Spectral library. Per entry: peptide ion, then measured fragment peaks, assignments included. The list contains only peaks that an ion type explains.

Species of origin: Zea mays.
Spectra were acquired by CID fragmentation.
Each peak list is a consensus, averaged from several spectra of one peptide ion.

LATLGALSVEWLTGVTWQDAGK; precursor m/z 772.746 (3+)
• 286.167,15% = b(3)
• 390.190,7% = y(4)
• 399.256,7% = b(4)
• 438.262,7% = b(5)-H2O
• 518.249,29% = y(5)
• 527.311,14% = b(6)
• 681.333,9% = y(12) 2+
• 704.323,53% = y(6)
• 709.414,16% = b(8)-H2O
• 727.420,8% = b(8)
• 805.371,97% = y(7)
• 826.490,9% = b(9)
• 904.441,28% = y(8)
• 955.536,57% = b(10)
• 961.462,100% = y(9)
• 1062.509,70% = y(10)
• 1123.586,8% = b(11)-H2O
• 1141.614,18% = b(11)
• 1175.595,14% = y(11)
Est. probability: 0.99

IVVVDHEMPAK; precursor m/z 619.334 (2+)
• 213.155,14% = b(2)
• 312.224,13% = b(3)
• 315.196,17% = y(3)
• 446.240,17% = y(4)
• 463.718,15% = y(8) 2+
• 513.166,11% = internal DHEM
• 513.248,48% = y(9) 2+
• 562.784,37% = y(10) 2+
• 663.368,8% = b(6)
• 712.334,35% = y(6)
• 792.412,23% = b(7)
• 827.362,66% = y(7)
• 923.456,19% = b(8)
• 926.425,74% = y(8)
• 1025.494,100% = y(9)
• 1091.541,8% = b(10)
• 1124.561,14% = y(10)
Est. probability: 0.99